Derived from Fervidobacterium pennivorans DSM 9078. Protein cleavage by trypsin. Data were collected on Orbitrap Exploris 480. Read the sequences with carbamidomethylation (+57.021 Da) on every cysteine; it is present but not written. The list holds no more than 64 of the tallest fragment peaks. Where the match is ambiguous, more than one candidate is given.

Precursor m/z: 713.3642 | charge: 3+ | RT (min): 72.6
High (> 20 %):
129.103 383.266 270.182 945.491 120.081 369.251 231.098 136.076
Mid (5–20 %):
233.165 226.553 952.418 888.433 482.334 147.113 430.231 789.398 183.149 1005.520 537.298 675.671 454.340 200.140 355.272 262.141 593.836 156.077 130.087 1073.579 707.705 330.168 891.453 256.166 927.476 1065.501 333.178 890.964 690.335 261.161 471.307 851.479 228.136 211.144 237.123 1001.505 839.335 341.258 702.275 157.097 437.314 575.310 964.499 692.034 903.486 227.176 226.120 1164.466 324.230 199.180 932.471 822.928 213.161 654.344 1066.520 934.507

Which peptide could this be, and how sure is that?
LPM(+15.99)HNIDDIKGVVDELADK
Posterior probability: 0.99

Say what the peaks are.
129.103: y1-H2O
130.087: y1-NH3
147.113: y1
183.149: a2
211.144: b2
256.166: int GVV
262.141: y2
333.178: y3
537.298: y10++
575.310: y5
593.836: y11++
675.671: y18+++
690.335: y6
692.034: parent-CH4SO+++
789.398: y7
890.964: y16++
927.476: y9-H2O
945.491: y9
952.418: b8
1001.505: b9-CH4SO
1065.501: b9
1073.579: y10